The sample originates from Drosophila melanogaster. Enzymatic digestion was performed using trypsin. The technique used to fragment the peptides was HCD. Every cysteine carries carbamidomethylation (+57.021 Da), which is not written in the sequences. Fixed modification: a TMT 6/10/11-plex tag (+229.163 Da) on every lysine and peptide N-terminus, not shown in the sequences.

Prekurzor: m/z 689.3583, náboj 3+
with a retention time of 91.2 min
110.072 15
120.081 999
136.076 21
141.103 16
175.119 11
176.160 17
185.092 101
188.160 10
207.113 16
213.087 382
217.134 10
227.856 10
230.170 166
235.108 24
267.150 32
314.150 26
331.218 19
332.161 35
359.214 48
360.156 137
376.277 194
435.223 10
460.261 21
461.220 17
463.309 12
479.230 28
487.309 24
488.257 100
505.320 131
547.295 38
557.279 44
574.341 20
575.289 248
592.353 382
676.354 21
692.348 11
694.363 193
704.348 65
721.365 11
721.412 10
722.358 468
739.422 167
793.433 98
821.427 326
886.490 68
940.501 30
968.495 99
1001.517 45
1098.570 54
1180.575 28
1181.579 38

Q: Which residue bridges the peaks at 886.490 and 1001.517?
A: A gap of 115.027 fits aspartate (D), residue mass 115.027.

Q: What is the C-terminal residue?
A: Lysine (K).

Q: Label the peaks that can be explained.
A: 120.081 is immonium F, 185.092 is PD-CO internal, 207.113 is SF-CO internal, 213.087 is PD internal, 230.170 is cleaved tag, 235.108 is SF internal, 331.218 is a1, 359.214 is b1, 360.156 is FPD internal, 376.277 is y1, 460.261 is a2, 487.309 is y2-H2O, 488.257 is b2, 505.320 is y2, 547.295 is a3, 557.279 is b3-H2O, 574.341 is y3-H2O, 575.289 is b3, 592.353 is y3, 694.363 is a4, 704.348 is b4-H2O, 721.412 is y4-H2O, 722.358 is b4, 739.422 is y4, 793.433 is a5, 821.427 is b5, 886.490 is y5, 940.501 is a6, 968.495 is b6, 1001.517 is y6, 1098.570 is y7, 1180.575 is b8, 1181.579 is b8 iso1

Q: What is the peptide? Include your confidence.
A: EESFVFPDFFSEK
Estimated confidence: 99%

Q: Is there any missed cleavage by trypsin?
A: There are none.

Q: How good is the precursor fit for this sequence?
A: Error +3.9 ppm vs. calculated m/z 689.3556.

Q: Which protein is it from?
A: Large ribosomal subunit protein uL23m (mRpL23, Q9W021), residues 101 to 113.